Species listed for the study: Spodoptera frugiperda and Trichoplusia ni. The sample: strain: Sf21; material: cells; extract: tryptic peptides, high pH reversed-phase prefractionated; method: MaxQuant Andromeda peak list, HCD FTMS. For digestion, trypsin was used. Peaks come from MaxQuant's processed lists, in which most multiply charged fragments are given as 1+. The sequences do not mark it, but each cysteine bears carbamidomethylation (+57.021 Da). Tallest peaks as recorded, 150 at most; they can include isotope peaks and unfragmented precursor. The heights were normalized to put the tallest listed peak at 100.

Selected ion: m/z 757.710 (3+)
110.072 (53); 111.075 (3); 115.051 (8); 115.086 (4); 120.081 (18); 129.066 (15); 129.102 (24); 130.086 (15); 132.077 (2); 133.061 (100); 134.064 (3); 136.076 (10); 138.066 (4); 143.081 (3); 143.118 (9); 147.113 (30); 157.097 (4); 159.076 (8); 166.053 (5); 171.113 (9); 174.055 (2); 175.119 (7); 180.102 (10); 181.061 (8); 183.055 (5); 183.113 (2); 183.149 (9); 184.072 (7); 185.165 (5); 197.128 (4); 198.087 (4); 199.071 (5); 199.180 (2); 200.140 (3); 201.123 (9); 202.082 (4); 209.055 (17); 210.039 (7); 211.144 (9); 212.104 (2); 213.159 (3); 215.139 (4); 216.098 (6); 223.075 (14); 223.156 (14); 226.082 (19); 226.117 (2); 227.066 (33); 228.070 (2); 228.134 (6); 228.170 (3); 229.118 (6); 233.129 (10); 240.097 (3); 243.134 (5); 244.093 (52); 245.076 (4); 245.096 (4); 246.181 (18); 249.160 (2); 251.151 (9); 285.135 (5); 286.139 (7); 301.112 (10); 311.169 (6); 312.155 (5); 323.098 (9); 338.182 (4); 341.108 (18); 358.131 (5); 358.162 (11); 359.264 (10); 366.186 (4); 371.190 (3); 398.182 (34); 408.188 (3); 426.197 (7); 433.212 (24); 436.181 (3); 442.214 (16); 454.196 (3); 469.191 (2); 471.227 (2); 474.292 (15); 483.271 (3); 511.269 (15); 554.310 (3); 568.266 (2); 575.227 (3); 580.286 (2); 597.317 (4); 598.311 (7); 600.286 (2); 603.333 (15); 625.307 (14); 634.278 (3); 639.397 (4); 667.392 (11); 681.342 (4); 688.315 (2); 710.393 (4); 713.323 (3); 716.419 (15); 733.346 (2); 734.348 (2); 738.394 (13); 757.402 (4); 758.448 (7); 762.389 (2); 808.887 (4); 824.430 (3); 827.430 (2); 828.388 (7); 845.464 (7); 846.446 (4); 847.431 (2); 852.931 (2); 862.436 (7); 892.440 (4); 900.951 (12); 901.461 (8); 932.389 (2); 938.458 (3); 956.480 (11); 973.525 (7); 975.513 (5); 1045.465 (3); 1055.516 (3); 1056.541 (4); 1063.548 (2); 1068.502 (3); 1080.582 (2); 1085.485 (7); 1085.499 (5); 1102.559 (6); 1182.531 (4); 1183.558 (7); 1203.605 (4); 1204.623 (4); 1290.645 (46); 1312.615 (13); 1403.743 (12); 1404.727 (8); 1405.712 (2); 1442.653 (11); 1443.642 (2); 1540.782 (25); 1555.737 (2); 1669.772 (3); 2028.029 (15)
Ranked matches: {"DQGGLPYHISTEQEIEDLVK": 0.99}
Formula: C99H155N25O36 | Explained intensity: 54% | Bonds covered: 18 of 19 | Residues whose order the peaks leave open: D1-Q2
Fragment ions:
110.072 → imm. H
111.075 → imm. H M+1
115.051 → internal GG
129.102 → y1-H2O
130.086 → y1-NH3
136.076 → imm. Y
143.118 → internal GL-CO
147.113 → y1
171.113 → internal GL
183.113 → internal IS-H2O
183.149 → internal LP-CO
185.165 → internal LV-CO
201.123 → internal IS
211.144 → internal LP
213.159 → internal LV
215.139 → internal EI-CO
216.098 → a2
223.156 → internal HI-CO
226.082 → b2-H2O
227.066 → b2-NH3
228.070 → b2-NH3 M+1
228.134 → internal GGL
228.170 → y2-H2O
229.118 → internal DL
243.134 → internal EI
244.093 → b2
245.076 → internal ED
245.096 → b2 M+1
246.181 → y2
251.151 → internal HI
301.112 → b3
338.182 → internal HIS
341.108 → b4-NH3
358.131 → b4
358.162 → internal IED
359.264 → y3
371.190 → internal QEI
398.182 → internal PYH
454.196 → b5-NH3
471.227 → b5
474.292 → y4
511.269 → internal LPYH
568.266 → b6
603.333 → y5
713.323 → b7-H2O
716.419 → y6
762.389 → y13-NH3^2+
845.464 → y7
892.440 → y15-NH3^2+
900.951 → y15^2+
956.480 → y8-NH3
973.525 → y8
1068.502 → b10
1102.559 → y9
1203.605 → y10
1290.645 → y11
1403.743 → y12
1540.782 → y13
2028.029 → y18